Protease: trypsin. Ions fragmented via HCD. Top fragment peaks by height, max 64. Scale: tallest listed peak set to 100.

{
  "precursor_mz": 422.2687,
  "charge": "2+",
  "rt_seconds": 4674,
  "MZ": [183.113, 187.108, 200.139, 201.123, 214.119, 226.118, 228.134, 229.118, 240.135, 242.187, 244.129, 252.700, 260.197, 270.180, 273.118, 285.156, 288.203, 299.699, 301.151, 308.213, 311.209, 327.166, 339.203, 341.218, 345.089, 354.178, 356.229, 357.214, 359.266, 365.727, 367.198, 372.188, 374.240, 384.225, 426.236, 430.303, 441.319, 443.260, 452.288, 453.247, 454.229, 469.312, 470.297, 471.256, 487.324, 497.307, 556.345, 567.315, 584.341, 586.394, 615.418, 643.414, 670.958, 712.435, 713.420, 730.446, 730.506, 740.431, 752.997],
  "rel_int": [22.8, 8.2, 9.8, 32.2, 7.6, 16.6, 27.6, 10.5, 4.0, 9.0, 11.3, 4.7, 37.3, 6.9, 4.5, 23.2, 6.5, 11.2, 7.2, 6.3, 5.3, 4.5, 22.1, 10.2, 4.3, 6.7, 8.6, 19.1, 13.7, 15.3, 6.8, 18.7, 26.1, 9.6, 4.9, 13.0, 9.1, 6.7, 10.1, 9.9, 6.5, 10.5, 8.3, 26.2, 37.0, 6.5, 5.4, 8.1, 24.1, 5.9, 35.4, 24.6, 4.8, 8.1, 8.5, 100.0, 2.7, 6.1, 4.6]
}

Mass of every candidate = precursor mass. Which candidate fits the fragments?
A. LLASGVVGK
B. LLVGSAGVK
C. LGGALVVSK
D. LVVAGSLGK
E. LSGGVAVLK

E = LSGGVAVLK. b and y ion matches: 2 for A, 4 for B, 3 for C, 2 for D and 9 for E.

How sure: probable, 85%
Alternative assignments: LSGVGAVLK - outside chance, 10%
Peaks accounted for under the best match:
183.113	b2-H2O
201.123	b2
214.119	int(GGV)
228.134	int(GVA)
240.135	b3-H2O
242.187	y2-H2O
260.197	y2
270.180	int(VAV)
285.156	int(GGVA)
301.151	int(SGGV)
357.214	y8-NH3++
359.266	y3
365.727	y8++
430.303	y4
556.345	a7
584.341	b7
586.394	y6
643.414	y7
712.435	y8-H2O
713.420	y8-NH3
730.446	y8